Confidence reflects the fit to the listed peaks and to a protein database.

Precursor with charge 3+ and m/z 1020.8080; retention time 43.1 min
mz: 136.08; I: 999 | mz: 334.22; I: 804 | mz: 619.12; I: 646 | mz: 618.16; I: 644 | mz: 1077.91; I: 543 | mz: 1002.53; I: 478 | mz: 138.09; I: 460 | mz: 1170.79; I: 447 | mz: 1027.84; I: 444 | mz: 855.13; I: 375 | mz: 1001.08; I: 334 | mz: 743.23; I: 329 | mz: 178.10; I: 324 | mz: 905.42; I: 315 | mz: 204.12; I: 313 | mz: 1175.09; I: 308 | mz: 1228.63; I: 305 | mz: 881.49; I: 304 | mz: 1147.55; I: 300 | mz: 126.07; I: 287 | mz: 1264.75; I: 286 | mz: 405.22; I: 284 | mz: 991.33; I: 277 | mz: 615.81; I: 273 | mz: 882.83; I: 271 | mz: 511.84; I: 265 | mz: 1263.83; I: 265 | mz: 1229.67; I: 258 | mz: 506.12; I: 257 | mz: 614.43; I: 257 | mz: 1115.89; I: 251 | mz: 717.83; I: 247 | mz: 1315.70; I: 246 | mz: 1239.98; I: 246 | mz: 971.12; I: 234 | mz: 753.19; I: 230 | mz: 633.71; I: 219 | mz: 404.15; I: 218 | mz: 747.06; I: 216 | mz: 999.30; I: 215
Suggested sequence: LGYVTADGETSGSITC(+57.02)GKDGWSAQ(+0.98)PTC(+57.02)IK (0.60); alternatively LGYVTADGETSGSITC(+57.02)GKDGWSAQPTC(+57.02)IK via the M+1 peak (0.25)
Source protein: Complement factor H (CFH, P08603) | Residues: 479-507 | Species: Homo sapiens | Precursor neutral mass: 3059.402 Da
Ion assignments for the first candidate: [(136.08, "immonium Y"), (334.22, "b3"), (405.22, "a4"), (618.16, "y5"), (717.83, "b15-H2O++"), (855.13, "y15++"), (905.42, "y8"), (1027.84, "y19++"), (1077.91, "y20++"), (1170.79, "y22++"), (1228.63, "y23++"), (1263.83, "y24++ or y11")]

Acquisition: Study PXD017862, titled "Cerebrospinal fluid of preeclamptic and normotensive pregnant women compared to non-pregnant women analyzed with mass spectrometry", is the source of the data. This sample is of Homo sapiens origin. Experimental condition: material: cerebrospinal fluid. Proteins were cut into peptides with trypsin. Recorded with HCD fragmentation (instrument: Orbitrap Fusion Lumos). Fragment tolerance: 0.5 m/z.